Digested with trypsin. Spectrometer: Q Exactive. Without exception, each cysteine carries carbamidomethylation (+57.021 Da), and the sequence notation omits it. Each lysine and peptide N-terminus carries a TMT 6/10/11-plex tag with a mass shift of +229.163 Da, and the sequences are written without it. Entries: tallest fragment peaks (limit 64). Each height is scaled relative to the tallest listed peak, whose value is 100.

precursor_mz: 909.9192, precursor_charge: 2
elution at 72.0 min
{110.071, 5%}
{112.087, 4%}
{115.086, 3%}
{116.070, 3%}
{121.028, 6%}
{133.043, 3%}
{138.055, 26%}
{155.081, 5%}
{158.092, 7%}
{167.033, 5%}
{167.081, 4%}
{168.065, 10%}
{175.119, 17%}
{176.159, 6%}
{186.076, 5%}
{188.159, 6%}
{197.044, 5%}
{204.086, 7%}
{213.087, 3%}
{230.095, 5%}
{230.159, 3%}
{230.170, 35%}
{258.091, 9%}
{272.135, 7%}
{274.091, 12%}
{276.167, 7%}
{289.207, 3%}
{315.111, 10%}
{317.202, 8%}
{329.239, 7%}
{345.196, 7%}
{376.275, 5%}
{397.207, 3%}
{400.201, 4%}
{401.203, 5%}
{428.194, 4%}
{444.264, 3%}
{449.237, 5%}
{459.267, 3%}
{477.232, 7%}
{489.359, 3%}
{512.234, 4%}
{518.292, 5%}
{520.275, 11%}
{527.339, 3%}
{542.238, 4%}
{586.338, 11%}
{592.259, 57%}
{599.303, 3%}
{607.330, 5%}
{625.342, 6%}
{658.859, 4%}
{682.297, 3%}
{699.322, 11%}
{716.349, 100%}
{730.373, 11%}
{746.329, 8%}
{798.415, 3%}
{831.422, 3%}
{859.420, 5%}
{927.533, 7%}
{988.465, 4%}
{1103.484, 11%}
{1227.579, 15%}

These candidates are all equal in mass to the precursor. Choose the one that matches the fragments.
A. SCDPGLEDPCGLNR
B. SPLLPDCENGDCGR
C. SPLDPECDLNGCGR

SCDPGLEDPCGLNR, labeled A.

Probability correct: 99%
Peak identities: y1 +R = 175.12; y4 +GLN = 459.27; y6 +PC = 716.35; y11 = 1227.58; b1 +S = 317.20; b2 +C = 477.23; b3 +D = 592.26; b5 +PG = 746.33; b6 +L = 859.42; b7 +E = 988.47; b8 +D = 1103.48; y1-NH3 = 158.09; y2-NH3 = 272.14; y6-NH3 = 699.32; a1 = 289.21; a2 = 449.24; a6 = 831.42; internal PG = 155.08; internal DP = 213.09; internal PC-CO = 230.10; internal PC = 258.09; internal PCG = 315.11; internal PGLE = 397.21; internal PCGL = 428.19; internal PGLED = 512.23; internal PCGLN = 542.24; imm R-NH3 = 112.09; imm C(cam) = 133.04; whole tag = 230.17